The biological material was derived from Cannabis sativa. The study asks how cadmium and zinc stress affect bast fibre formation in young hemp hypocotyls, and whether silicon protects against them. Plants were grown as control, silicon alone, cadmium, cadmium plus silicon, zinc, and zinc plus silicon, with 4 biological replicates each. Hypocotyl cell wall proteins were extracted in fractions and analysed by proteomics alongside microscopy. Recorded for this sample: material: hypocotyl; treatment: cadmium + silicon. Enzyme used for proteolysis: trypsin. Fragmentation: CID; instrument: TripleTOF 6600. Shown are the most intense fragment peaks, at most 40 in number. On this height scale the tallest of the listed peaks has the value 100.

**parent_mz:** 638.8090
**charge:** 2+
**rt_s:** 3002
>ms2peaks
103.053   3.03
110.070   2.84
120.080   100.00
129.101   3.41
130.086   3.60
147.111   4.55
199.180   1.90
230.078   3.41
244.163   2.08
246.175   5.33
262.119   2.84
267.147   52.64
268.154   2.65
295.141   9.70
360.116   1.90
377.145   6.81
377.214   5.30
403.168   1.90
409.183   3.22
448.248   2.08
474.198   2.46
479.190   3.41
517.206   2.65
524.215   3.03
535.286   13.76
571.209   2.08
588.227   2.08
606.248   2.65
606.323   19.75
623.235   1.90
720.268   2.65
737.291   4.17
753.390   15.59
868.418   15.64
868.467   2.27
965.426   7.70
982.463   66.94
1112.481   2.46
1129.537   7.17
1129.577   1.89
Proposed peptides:
- FFNDFASAMVK: secure
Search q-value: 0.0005 | Measured neutral mass: 1275.603 Da
Labelled peaks:
ion	m/z
imm. F	120.080
y9	982.463
a2	267.147
y6	606.323
y8	868.418
y7	753.390
y5	535.286
b2	295.141
y9-NH3	965.426
y10	1129.537
internal-FND	377.145
y2	246.175
y3	377.214
y1	147.111
y1-NH3	130.086
y1-H2O	129.101
b3	409.183
b4	524.215
internal-FN	262.119
y5²⁺	268.154
b10-H2O	1112.481
y4	448.248